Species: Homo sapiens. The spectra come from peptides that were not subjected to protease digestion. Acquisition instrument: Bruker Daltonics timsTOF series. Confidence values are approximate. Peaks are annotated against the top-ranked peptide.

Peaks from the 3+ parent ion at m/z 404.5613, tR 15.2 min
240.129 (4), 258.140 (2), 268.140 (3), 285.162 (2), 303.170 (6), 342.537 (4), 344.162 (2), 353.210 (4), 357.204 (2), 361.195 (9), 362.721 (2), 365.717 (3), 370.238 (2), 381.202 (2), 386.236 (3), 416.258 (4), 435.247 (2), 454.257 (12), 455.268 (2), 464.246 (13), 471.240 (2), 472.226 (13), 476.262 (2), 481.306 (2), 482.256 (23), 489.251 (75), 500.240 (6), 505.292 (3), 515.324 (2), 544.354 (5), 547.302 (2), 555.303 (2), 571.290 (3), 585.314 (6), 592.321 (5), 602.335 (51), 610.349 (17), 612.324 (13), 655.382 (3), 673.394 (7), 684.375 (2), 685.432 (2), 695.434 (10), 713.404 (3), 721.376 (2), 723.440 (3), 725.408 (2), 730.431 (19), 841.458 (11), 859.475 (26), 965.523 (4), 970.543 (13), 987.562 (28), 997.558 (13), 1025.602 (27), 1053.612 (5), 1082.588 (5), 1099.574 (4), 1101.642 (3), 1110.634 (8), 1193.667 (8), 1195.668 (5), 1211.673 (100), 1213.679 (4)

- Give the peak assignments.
  344.162	y3-NH3
353.210	b3
357.204	y6-NH3++
361.195	y3
365.717	y6++
464.246	b4-H2O
471.240	y4-H2O
472.226	y4-NH3
482.256	b4
489.251	y4
585.314	y5-NH3
602.335	y5
610.349	b5
713.404	y6-NH3
723.440	b6
730.431	y6
841.458	y7-H2O
859.475	y7
970.543	y8-NH3
987.562	y8
1211.673	precursor

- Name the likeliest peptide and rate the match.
  [Gln->pyro-Glu]-QLKEKLQEGR [99%]

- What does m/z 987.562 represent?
  Ion y8 is the peak at m/z 987.562: the last 8 residues (KEKLQEGR), charge 1+.

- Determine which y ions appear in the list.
  y3, y4, y5, y6, y7 and y8.

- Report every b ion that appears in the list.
  b3, b4, b5 and b6.